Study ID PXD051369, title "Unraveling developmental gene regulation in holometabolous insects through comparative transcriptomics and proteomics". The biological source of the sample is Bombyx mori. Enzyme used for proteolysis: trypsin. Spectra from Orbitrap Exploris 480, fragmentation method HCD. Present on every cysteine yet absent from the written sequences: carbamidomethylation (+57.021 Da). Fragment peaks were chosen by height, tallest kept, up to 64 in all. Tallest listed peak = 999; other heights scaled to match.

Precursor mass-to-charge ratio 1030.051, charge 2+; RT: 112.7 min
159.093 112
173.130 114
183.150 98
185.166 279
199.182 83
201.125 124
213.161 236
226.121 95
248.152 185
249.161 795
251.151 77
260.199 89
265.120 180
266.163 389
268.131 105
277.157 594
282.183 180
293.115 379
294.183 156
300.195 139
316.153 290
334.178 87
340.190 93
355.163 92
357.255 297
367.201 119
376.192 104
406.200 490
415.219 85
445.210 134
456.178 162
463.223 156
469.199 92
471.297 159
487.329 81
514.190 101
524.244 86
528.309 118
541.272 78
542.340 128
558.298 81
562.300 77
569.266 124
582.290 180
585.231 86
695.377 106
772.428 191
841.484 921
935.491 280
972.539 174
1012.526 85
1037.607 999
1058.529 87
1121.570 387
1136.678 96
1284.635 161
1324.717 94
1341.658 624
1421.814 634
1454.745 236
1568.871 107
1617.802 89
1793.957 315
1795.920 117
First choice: HKPELQEFTNVITDIFK
Est. probability: 60%
Fragment annotation:
b_2-H2O 248.152
b_2 266.163
y_2-NH3 277.157
y_2 294.183
y_12 1454.745
y_15 1793.957